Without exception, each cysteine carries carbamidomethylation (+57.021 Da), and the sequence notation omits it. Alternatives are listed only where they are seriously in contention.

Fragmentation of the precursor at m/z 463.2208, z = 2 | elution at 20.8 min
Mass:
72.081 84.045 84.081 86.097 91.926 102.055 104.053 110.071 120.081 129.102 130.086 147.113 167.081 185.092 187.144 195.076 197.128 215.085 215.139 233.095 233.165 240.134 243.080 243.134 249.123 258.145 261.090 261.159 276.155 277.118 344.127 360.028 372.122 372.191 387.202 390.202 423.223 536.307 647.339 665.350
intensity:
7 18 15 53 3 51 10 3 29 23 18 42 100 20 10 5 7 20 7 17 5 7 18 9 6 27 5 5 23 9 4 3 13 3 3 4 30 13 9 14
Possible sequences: {"EMELFEK": 0.99}
Modified residues: none | Formula: C41H64N8O14S | Calculated mass: 924.4263 Da | Residues whose order the peaks leave open: E1-M2
Fragment assignments: 84.045 [immonium E-H2O], 84.081 [immonium K-NH3], 86.097 [immonium L/I], 102.055 [a1], 104.053 [immonium M], 120.081 [immonium F], 129.102 [y1-H2O], 130.086 [y1-NH3], 147.113 [y1], 215.139 [internal-EL-CO], 233.095 [a2], 233.165 [internal-LF-CO], 243.080 [b2-H2O], 243.134 [internal-EL], 249.123 [internal-FE-CO], 258.145 [y2-H2O], 261.090 [b2], 261.159 [internal-LF], 276.155 [y2], 277.118 [internal-FE], 372.122 [b3-H2O], 372.191 [internal-ELF-H2O], 390.202 [internal-ELF], 423.223 [y3], 536.307 [y4], 647.339 [y5-H2O], 665.350 [y5]

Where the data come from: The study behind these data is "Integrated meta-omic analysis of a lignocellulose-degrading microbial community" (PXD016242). Conditions of this sample: organism: SEM1b microbial consortium (Ruminiclostridium thermocellum, Coprothermobacter proteolyticus, Methanothermobacter thermautotrophicus and others); material: cells from culture; medium: spruce cellulose medium; time: 13 h. The peptides result from digestion with trypsin. Peptides were fragmented with HCD and the spectra were recorded on Q Exactive.